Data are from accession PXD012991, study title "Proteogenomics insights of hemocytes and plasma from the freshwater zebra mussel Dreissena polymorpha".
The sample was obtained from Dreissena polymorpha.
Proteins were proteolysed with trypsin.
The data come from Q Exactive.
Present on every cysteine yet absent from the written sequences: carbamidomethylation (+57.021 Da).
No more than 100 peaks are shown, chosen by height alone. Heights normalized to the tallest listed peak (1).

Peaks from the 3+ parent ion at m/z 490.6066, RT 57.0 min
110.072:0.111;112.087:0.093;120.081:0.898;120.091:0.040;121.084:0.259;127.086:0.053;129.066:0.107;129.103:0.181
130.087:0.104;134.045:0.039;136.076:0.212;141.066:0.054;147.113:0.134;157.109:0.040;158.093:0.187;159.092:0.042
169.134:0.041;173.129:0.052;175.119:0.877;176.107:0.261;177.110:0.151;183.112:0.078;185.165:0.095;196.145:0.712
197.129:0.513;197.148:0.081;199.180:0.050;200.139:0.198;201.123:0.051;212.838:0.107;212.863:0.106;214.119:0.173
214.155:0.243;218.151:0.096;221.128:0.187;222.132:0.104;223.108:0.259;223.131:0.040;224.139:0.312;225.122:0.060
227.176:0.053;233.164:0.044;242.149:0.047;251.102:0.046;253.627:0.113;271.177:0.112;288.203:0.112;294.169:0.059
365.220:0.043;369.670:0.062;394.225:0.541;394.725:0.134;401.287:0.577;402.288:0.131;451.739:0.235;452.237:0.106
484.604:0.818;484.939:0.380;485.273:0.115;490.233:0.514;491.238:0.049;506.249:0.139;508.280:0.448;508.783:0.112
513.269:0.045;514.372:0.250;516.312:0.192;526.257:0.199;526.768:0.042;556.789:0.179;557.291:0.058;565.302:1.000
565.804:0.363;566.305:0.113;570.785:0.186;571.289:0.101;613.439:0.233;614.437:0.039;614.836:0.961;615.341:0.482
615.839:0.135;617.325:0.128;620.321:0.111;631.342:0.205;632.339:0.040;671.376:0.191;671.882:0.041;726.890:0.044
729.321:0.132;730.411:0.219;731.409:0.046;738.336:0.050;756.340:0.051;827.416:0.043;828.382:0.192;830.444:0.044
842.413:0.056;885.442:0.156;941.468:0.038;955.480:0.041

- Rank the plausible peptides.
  {"QLVNIDRDDLLR": "very strong"}

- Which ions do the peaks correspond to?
  565.302 is y9++ | 614.836 is y10++ | 175.119 is y1 | 484.604 is parent-H2O+++ | 401.287 is y3 | 394.225 is y6++ | 615.341 is y10++ M+1 | 508.280 is y8++ | 484.939 is parent-H2O+++ M+1 | 565.804 is y9++ M+1 | 224.139 is b2-H2O | 214.155 is a2 | 451.739 is y7++ | 631.342 is y5 | 526.257 is b9-H2O++ | 516.312 is y4 | 671.376 is y11++ | 158.093 is y1-NH3 | 556.789 is y9-NH3++ | 214.119 is internal VN | 885.442 is y7-NH3 | 615.839 is y10++ M+2 | 394.725 is y6++ M+1 | 402.288 is y3 M+1 | 485.273 is parent-H2O+++ M+2 | 566.305 is y9++ M+2 | 271.177 is y2-NH3 | 288.203 is y2 | 508.783 is y8++ M+1 | 452.237 is y7++ M+1 | 112.087 is imm R-NH3 | 225.122 is b2-NH3 | 557.291 is y9-NH3++ M+1 | 227.176 is internal LL | 199.180 is internal LL-CO | 242.149 is b2 | 671.882 is y11++ M+1 | 157.109 is y1-H2O

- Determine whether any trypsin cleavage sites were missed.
  1 (after R7).

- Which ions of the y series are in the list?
  y1, y2, y3, y4, y5, y6, y7, y8, y9, y10 and y11.

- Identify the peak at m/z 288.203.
  The peak at m/z 288.203 is y2: the last 2 residues (LR), charge 1+.

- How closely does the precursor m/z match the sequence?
  From the calculated m/z, 490.6072, an error of -1.2 ppm follows.